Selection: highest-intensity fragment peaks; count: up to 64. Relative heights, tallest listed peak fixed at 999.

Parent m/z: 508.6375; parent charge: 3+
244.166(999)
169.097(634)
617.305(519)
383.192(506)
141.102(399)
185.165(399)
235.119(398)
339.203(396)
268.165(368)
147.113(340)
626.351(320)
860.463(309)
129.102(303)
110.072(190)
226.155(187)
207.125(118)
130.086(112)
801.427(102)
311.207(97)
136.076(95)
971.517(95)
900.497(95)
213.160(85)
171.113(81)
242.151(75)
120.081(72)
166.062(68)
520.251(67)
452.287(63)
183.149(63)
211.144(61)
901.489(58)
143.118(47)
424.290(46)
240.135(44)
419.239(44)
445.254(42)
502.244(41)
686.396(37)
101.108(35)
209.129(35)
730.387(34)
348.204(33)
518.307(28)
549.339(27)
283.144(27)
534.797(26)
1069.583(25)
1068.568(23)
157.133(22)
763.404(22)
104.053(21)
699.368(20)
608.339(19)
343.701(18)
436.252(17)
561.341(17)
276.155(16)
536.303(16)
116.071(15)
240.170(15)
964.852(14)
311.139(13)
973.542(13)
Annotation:
ion	m/z
y1	147.113
y2	244.166
y6	626.351
y7	763.404
y8	860.463
y9	973.542
b2	213.160
y1-H2O	129.102
y1-NH3	130.086
y2-H2O	226.155
y6-H2O	608.339
a2	185.165
int. AVA	242.151
int. VPA	268.165
int. PAVA	339.203
int. IPH	348.204
int. PLGD	383.192
int. AIPH	419.239
int. IPHP	445.254
int. PAVAI	452.287
int. PAVAIP	549.339
int. PHPLGD	617.305
imm. K	101.108
imm. H	110.072
Candidate peptides:
1. IVPAVAIPHPLGDPK (very strong, 99%)
Mass error: +2.3 ppm; Matched intensity: 63%; Measured neutral mass: 1522.891 Da; Order not fixed by the main ion series: I1-V2, P3-A6, P10-D13

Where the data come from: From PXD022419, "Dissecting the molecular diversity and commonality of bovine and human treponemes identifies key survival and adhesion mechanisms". Sample details: organism: Treponema pedis; material: cell pellet. The peptides result from digestion with trypsin. The instrument in this experiment was Q Exactive.